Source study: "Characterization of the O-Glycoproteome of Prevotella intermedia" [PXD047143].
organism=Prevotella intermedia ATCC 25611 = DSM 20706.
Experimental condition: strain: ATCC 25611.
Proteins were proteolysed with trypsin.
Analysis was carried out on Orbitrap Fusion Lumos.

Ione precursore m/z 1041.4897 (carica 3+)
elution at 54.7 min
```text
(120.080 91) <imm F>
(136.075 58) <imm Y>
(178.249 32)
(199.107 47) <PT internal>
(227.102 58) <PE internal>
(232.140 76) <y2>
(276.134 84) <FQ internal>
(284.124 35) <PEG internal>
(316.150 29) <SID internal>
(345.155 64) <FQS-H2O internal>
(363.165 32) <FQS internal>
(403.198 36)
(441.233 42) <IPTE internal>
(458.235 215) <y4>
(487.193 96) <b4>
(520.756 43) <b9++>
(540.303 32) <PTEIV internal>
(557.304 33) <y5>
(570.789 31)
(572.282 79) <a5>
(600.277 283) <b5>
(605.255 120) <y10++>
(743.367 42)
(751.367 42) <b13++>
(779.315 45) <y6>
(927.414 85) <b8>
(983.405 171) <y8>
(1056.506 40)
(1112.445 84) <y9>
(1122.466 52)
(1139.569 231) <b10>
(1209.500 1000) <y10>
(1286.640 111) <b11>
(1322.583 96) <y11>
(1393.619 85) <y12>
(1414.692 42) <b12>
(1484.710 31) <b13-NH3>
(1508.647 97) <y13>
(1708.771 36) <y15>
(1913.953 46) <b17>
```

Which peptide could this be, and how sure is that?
{"YEGHIPTEIVFQSIDALPEGFC(cys)VPEGR": "90%"}

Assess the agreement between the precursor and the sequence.
The expected m/z is 1041.4914, making the error -1.7 ppm.

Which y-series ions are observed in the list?
y2, y4, y5, y6, y8, y9, y10, y11, y12, y13 and y15.

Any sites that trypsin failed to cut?
The peptide contains none.

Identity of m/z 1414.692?
m/z 1414.692 is due to b12, that is, the first 12 residues (YEGHIPTEIVFQ), charge 1+.